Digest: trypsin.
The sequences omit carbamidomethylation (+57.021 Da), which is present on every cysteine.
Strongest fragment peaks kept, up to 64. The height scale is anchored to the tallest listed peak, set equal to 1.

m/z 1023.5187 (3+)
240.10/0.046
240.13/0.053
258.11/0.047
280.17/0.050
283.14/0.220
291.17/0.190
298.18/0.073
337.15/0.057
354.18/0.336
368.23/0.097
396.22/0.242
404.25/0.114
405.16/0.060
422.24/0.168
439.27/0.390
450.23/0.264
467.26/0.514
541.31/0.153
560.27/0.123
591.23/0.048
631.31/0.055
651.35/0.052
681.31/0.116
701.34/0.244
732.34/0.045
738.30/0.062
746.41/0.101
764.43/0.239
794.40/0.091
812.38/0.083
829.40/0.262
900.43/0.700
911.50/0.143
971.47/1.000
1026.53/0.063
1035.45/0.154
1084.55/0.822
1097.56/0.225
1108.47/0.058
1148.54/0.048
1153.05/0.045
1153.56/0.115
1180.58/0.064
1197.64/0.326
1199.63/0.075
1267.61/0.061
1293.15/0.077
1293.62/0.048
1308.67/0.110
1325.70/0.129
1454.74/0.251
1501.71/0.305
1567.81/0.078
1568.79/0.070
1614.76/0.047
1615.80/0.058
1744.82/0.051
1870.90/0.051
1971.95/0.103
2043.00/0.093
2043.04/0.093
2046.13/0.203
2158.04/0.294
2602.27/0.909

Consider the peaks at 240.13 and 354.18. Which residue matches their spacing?
gap=114.05; residue=asparagine (N); residue mass=114.04

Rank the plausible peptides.
APANLPSIFN(+0.98)ATSTDIEQLLAAQCHIGSK (98%)

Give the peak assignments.
291.17 y3; 404.25 y4; 541.31 y5; 701.34 y6; 829.40 y7; 900.43 y8; 971.47 y9; 1084.55 y10; 1197.64 y11; 1325.70 y12; 1454.74 y13; 1567.81 y14; 2158.04 y20; 1153.05 y21(2+); 2602.27 y24; 240.13 b3; 354.18 b4; 467.26 b5; 651.35 b7; 764.43 b8; 911.50 b9; 1026.53 b10; 1097.56 b11; 1501.71 b15; 1308.67 y12-NH3; 337.15 b4-NH3; 450.23 b5-NH3; 439.27 a5; 240.10 internal-EQ-H2O; 258.11 internal-EQ; 280.17 internal-LPS-H2O; 283.14 internal-PAN; 298.18 internal-LPS; 396.22 internal-PANL; 405.16 internal-TSTD; 560.27 internal-PSIFN(+0.98); 631.31 internal-PSIFN(+0.98)A; 1153.56 y21(2+)+i